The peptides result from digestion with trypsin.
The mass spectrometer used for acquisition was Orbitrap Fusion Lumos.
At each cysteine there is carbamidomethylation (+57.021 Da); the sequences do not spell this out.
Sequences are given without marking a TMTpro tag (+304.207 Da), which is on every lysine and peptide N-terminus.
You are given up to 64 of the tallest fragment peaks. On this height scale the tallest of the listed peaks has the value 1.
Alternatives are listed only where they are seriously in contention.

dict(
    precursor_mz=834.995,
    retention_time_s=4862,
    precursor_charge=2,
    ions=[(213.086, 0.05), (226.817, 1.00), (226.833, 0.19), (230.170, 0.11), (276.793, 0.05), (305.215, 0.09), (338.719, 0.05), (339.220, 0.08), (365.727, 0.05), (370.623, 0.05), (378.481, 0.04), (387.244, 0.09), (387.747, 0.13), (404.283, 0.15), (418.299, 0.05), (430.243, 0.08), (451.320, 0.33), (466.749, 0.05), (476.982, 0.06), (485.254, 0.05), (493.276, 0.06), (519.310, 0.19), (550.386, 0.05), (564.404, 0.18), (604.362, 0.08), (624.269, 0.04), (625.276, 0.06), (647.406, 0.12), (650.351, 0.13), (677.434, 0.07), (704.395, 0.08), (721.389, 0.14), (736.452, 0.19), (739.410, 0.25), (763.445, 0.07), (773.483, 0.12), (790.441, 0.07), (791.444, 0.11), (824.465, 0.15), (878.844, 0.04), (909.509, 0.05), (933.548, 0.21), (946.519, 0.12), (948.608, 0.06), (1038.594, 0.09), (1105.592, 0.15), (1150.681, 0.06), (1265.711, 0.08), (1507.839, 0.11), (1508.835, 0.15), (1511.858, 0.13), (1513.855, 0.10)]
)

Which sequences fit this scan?
VDMALVGDIK
Certainty: high
Also possible: none

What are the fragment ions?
{"cleaved tag": 305.215, "b1": 404.283, "y1": 451.320, "b2": 519.310, "y2": 564.404, "b3": 650.351, "b4": 721.389, "y4": 736.452, "b6": 933.548, "y6": 948.608, "b8": 1105.592, "y8": 1150.681, "y9": 1265.711}

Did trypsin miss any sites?
Count: 0.

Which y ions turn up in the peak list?
y1, y2, y4, y6, y8 and y9.

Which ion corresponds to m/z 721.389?
The ion at m/z 721.389 is b4, corresponding to the first 4 residues (VDMA), charge 1+.